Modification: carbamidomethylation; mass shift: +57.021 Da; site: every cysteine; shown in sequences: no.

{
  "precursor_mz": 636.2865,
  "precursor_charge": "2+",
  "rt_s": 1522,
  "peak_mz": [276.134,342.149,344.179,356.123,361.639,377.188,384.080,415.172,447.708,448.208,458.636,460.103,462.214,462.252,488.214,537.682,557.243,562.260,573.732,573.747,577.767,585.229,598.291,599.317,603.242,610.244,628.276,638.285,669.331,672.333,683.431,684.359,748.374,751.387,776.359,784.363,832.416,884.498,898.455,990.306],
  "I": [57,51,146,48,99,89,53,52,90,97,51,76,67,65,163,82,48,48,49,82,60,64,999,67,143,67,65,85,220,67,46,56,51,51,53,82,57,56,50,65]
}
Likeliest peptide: [Gln->pyro-Glu]-QTFQDAPGPDGR - very likely
Modifications: cyclisation to pyroglutamate on the N-terminus | Calculated mass: 1270.5578 Da | Precursor mass error: +0.5 ppm | Intensity explained: 50% | Bond coverage: 3 of 11 | Protein: Cupin superfamily protein (CCNA_00552, A0A0H3C403) | Species: Caulobacter vibrioides | Precursor neutral mass: 1270.558 Da | Residues whose order the peaks leave open: Q1-Q4, P7-R12
Labelled peaks:
- y6, 598.29
- y7 +A, 669.33
- y8 +D, 784.36
- b4, 488.21
- b5 +D, 603.24
- y9-H2O++, 447.71
- b3-H2O, 342.15
- b5-H2O, 585.23
- int. FQ, 276.13
- y9-H2O++ isotope, 448.21

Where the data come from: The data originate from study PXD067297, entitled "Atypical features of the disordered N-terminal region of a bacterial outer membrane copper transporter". Sample from Caulobacter vibrioides NA1000. Conditions of this sample: strain: NA1000; medium: PYE. The digest was prepared with trypsin. Mass spectrometer: timsTOF Pro.